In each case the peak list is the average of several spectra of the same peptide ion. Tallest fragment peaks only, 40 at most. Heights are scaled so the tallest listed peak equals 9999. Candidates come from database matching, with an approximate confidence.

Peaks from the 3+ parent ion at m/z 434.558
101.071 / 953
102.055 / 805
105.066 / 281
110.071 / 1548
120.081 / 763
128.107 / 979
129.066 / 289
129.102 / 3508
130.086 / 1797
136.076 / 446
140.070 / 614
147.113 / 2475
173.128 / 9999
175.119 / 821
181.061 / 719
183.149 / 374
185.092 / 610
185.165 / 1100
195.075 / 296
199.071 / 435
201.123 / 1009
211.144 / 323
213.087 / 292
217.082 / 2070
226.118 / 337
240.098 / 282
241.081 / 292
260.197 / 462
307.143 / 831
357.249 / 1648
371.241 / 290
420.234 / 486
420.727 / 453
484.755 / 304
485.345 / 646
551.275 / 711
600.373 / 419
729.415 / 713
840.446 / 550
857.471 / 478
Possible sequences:
1. SIDEQEDKPLK (very high, 99%)
Mods: none
Elemental formula: C55H92N14O22
Matched intensity: 68%
Protein match: tRNA sulfurtransferase (thiI, P77718)
Location: 415-425
Taxon: Escherichia coli
Stretches of unproven order: S1-I2, D3-E4
What each peak is:
101.071 / 953 "imm. Q"
102.055 / 805 "imm. E"
105.066 / 281 "?"
110.071 / 1548 "?"
120.081 / 763 "?"
128.107 / 979 "?"
129.066 / 289 "?"
129.102 / 3508 "y1-H2O"
130.086 / 1797 "y1-NH3"
136.076 / 446 "?"
140.070 / 614 "?"
147.113 / 2475 "y1"
173.128 / 9999 "a2"
175.119 / 821 "?"
181.061 / 719 "?"
183.149 / 374 "internal PL-CO"
185.092 / 610 "?"
185.165 / 1100 "?"
195.075 / 296 "?"
199.071 / 435 "?"
201.123 / 1009 "b2"
211.144 / 323 "internal PL"
213.087 / 292 "?"
217.082 / 2070 "?"
226.118 / 337 "?"
240.098 / 282 "?"
241.081 / 292 "?"
260.197 / 462 "y2"
307.143 / 831 "?"
357.249 / 1648 "y3"
371.241 / 290 "?"
420.234 / 486 "y7-H2O++"
420.727 / 453 "y7-NH3++"
484.755 / 304 "y8-H2O++"
485.345 / 646 "y4"
551.275 / 711 "y9++"
600.373 / 419 "y5"
729.415 / 713 "y6"
840.446 / 550 "y7-NH3"
857.471 / 478 "y7"

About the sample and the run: The sample was obtained from Escherichia coli. The fragmentation method was HCD.